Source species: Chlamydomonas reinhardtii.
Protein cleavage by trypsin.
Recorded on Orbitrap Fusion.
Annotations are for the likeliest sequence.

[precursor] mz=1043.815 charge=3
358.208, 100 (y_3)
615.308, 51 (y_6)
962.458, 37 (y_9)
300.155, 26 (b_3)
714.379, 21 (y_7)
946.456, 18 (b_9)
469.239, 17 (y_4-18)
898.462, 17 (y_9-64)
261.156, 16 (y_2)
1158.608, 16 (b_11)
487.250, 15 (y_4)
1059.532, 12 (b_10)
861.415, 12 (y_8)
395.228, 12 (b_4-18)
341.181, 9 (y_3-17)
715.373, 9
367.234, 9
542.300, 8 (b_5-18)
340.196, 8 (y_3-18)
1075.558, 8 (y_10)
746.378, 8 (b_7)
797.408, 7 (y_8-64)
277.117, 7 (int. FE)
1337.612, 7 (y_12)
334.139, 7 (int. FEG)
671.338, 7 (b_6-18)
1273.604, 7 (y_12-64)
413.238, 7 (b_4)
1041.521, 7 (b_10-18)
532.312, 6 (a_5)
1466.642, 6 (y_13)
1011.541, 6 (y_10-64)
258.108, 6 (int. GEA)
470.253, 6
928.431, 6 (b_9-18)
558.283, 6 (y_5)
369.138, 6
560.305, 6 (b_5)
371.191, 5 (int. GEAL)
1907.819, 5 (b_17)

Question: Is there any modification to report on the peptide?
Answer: Yes. The peptide carries the following: oxidation on M18 and oxidation on M21.

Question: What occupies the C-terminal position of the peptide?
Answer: K = lysine.

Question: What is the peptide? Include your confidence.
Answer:
#1 EGLLFEGEALVFDNEEDM[+15.9949]ITM[+15.9949]VGAEPNK (confidence 0.99)

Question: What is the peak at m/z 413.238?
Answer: The m/z 413.238 peak is b_4, meaning the first 4 residues (EGLL), charge 1+.